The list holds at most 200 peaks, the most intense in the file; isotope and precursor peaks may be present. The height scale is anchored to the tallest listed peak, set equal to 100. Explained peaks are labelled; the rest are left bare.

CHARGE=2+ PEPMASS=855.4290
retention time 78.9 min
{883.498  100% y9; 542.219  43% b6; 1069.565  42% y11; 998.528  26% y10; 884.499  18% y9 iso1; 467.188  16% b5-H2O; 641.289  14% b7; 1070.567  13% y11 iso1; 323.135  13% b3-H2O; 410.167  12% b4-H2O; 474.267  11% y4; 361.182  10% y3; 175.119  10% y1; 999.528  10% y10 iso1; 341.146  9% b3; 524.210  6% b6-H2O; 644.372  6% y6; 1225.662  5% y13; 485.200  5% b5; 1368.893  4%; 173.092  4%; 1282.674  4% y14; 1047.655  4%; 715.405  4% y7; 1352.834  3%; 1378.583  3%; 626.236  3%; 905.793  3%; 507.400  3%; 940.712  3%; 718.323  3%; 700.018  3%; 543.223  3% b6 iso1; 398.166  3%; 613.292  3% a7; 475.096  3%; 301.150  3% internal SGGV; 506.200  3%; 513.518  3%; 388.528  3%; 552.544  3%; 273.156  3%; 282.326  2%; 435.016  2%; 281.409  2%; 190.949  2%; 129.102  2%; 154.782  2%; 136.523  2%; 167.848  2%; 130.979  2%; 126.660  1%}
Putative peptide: (pyro)-QTQSGGVADPAAAVLGER (near certain)
Elemental formula: C71H116N22O27; Mass error: +3.2 ppm; Share of listed intensity explained: 83%; Cleavages seen: 12 of 17; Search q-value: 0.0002; Precursor neutral mass: 1708.843 Da; Order not shown by the fragments: Q1-Q3, P10-A11, A13-V14, G16-E17

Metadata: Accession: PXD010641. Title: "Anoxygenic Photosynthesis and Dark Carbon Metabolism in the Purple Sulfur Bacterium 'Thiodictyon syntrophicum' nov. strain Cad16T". Biological source: Candidatus Thiodictyon syntrophicum str. Cad16. Sample conditions: strain: Cad16T; genome: GCA_002813775.1; material: cells from in situ dialysis bag culture; medium: autotrophic Pfennig's medium II; setting: Lake Cadagno chemocline, in situ. Cleavage enzyme: trypsin. The instrument was Q Exactive, and the fragmentation method was HCD.